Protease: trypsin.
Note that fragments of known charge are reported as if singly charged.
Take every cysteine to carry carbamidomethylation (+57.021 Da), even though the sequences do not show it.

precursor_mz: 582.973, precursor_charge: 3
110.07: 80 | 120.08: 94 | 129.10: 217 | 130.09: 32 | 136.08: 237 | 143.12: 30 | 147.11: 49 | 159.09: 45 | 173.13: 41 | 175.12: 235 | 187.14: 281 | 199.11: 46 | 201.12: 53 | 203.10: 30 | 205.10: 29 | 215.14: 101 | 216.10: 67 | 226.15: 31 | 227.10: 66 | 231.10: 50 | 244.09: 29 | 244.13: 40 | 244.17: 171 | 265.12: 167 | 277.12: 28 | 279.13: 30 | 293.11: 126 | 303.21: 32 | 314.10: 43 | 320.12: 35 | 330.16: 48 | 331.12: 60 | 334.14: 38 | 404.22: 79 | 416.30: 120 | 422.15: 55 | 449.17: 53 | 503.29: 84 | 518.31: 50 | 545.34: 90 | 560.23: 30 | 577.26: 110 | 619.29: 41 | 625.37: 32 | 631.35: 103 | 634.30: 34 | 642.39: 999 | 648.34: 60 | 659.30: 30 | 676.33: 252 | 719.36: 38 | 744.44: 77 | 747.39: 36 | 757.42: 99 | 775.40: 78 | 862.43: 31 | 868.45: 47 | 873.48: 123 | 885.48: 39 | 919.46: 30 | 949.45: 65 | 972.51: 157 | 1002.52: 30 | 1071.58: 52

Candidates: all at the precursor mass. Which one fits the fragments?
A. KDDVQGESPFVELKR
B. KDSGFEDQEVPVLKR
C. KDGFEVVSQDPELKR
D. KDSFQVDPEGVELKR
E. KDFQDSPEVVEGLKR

C.

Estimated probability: 99%
Fragment annotation: 642.39 -> y5 | 676.33 -> b6 | 175.12 -> y1 | 972.51 -> y8 | 416.30 -> y3 | 577.26 -> b5 | 757.42 -> y6 | 120.08 -> F immonium | 545.34 -> y4 | 775.40 -> b7 | 216.10 -> b4-17^2+ | 227.10 -> b2-17 | 331.12 -> int(SQD) | 648.34 -> a6 | 449.17 -> int(DGFE) | 1071.58 -> y9 | 868.45 -> y7-17 | 244.13 -> b2 | 885.48 -> y7 | 334.14 -> int(GFE) | 320.12 -> int(DGF) | 303.21 -> y2 | 625.37 -> y5-17 | 862.43 -> b8 | 659.30 -> b6-17 | 560.23 -> b5-17 | 244.09 -> int(QD) | 205.10 -> int(GF) | 277.12 -> int(FE)